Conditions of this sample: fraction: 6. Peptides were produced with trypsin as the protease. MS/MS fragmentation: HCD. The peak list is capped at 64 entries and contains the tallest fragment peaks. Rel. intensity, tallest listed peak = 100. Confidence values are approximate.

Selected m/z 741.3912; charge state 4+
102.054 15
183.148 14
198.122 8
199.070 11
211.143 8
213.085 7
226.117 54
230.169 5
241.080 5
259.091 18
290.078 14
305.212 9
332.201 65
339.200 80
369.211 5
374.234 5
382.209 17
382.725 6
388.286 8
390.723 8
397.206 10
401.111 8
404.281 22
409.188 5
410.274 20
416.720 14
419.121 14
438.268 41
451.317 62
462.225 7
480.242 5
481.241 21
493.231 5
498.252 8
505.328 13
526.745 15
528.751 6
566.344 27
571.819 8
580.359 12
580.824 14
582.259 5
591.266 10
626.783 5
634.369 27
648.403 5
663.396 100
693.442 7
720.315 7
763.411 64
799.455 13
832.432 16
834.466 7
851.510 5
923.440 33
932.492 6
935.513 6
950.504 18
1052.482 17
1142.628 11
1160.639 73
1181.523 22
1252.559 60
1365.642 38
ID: [+304.2071]-VTEEC[+57.0215]EEAIPQLVPIGETPDK[+304.2071] (confident)
Modified residues: a TMTpro tag on the N-terminus, carbamidomethylation on C5 and a TMTpro tag on K21
Molecular formula: C117[13C]14H214N26[15N]4O44S
Theoretical neutral mass: 2961.5502 Da
Precursor error: -4.9 ppm
Backbone bonds with an ion: 15 of 20
Observed mass: 2961.536 Da
Residues the ladder does not order: P10-V13, P14-I15, G16-E17
Assigned peaks:
451.317	y1
566.344	y2
663.396	y3
332.201	y3 2+
382.725	y4 2+
950.504	y6
1160.639	y8
580.824	y8 2+
799.455	y12 2+
404.281	b1
505.328	b2
634.369	b3
763.411	b4
923.440	b5
1052.482	b6
1181.523	b7
1252.559	b8
1365.642	b9
932.492	y6-H2O
1142.628	y8-H2O
571.819	y8-H2O 2+
183.148	int(IP-CO)
198.122	int(PQ-CO)
211.143	int(IP)
213.085	int(PD)
226.117	int(PQ)
241.080	int(EE-H2O)
259.091	int(EE)
290.078	int(EC[+57.0215])
339.200	int(IPQ)
397.206	int(PIGE)
401.111	int(EEC[+57.0215]-H2O)
419.121	int(EEC[+57.0215])
438.268	int(PQLV)
498.252	int(PIGET)
648.403	int(PQLVPI)
102.054	E immonium
305.212	tag ion